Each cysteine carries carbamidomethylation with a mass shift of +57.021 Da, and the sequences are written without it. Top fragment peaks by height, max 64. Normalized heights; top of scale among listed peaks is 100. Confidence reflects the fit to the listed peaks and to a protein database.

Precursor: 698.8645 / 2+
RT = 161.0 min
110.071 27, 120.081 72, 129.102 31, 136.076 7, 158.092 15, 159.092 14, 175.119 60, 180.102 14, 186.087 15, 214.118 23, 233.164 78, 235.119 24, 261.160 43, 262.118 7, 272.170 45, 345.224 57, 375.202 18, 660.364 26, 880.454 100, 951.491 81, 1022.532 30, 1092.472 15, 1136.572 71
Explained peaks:
| m/z | ion |
|---|---|
| 880.454 | y8 |
| 951.491 | y9 |
| 233.164 | a2 |
| 120.081 | F immonium |
| 1136.572 | y11 |
| 175.119 | y1 |
| 345.224 | y3 |
| 261.160 | b2 |
| 1022.532 | y10 |
| 660.364 | y6 |
| 375.202 | b3 |
| 158.092 | y1-17 |
| 186.087 | internal NA |
| 136.076 | Y immonium |
| 262.118 | internal FN |
Sequence: IFNAAGYSLDGLR
How sure: 99%
PTMs: none | Precursor mass error: -0.2 ppm | Backbone bonds with an ion: 7 of 12 | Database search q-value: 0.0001 | Precursor neutral mass: 1395.714 Da | Stretches of unproven order: I1-F2, G6-Y7, S8-D10, G11-L12

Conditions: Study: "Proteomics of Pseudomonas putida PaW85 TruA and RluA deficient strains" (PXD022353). Sample: Pseudomonas putida KT2440. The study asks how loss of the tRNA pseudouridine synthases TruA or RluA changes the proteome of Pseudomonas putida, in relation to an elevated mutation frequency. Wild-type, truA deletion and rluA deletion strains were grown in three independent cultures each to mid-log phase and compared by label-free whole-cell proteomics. Recorded for this sample: strain: PaW85 (KT2440 isogenic); material: whole cells; genotype: wild type; medium: M9 glucose + casamino acids; time: mid-log phase. The protease used was trypsin. The data come from LTQ Orbitrap XL.